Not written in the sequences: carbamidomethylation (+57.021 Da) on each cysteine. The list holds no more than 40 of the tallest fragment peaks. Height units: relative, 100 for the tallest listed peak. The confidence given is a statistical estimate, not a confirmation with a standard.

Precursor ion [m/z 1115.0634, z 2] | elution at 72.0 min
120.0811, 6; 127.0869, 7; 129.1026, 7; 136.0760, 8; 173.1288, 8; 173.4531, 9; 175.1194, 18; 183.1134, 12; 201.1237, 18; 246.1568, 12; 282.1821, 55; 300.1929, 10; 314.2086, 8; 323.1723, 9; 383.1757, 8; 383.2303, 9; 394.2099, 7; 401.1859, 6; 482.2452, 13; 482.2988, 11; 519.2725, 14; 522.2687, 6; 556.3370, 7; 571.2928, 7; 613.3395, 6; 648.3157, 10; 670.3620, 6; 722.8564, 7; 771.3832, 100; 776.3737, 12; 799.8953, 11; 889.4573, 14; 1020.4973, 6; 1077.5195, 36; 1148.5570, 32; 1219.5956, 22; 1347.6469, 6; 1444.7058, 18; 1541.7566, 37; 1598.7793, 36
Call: VTVLSMGPPQAAGMLQECIAR
Est. probability: 0.99
Intensity explained: 87%
Backbone bonds with an ion: 16 of 20
Stretches of unproven order: V1-T2, L4-M6, C18-I19
Ion assignments:
173.1288: a2
175.1194: y1
183.1134: b2-H2O
201.1237: b2
246.1568: y2
282.1821: b3-H2O
300.1929: b3
314.2086: internal TVL
323.1723: internal PPQ
383.1757: internal MGPP
394.2099: internal PPQA
482.2988: b5-H2O
519.2725: y4
522.2687: internal PPQAAG
613.3395: b6-H2O
648.3157: y5
670.3620: b7-H2O
722.8564: y13 2+
771.3832: y14 2+
776.3737: y6
799.8953: y15 2+
889.4573: y7
1020.4973: y8
1077.5195: y9
1148.5570: y10
1219.5956: y11
1347.6469: y12
1444.7058: y13
1541.7566: y14
1598.7793: y15

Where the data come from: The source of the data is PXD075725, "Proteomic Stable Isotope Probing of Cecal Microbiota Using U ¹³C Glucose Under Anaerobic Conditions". Sample conditions: organism: mouse cecal microbiota; treatment: 100% U-13C glucose labelling; medium: deoxygenated M9 medium with 0.3 g/L sodium thioglycolate; setting: anaerobic incubation. Digestion of the proteins employed trypsin. Spectra were acquired by HCD fragmentation; the instrument was Orbitrap Fusion Lumos.